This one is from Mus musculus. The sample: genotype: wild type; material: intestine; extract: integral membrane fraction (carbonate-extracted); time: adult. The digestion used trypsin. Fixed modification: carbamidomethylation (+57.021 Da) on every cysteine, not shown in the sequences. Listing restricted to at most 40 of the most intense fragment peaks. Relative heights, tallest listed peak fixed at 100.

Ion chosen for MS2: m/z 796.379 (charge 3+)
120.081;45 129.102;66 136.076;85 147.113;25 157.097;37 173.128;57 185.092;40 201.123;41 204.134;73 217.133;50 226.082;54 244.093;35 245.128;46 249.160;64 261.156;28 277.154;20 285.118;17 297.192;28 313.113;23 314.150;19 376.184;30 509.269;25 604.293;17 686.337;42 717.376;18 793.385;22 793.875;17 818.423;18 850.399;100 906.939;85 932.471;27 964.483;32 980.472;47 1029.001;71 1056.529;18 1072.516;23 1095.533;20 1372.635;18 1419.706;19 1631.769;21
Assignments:
- imm F, 120.08
- y1-H2O, 129.10
- imm Y, 136.08
- y1, 147.11
- int. SP-CO, 157.10
- int. SP, 185.09
- y2, 204.13
- int. PF-CO, 217.13
- b2-H2O, 226.08
- b2, 244.09
- int. PF, 245.13
- b3-H2O, 313.11
- y17^3, 686.34
- y13^2, 793.39
- y14^2, 850.40
- y15^2, 906.94
- y16^2, 980.47
- y17^2, 1029.00
- y18^2, 1072.52
- b12, 1372.64
Best hit: ENSPFINNVEVERESYFEGK (prob. 0.90)
Modifications: none
Calculated mass: 2386.1077 Da
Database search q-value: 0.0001
Precursor neutral mass: 2386.115 Da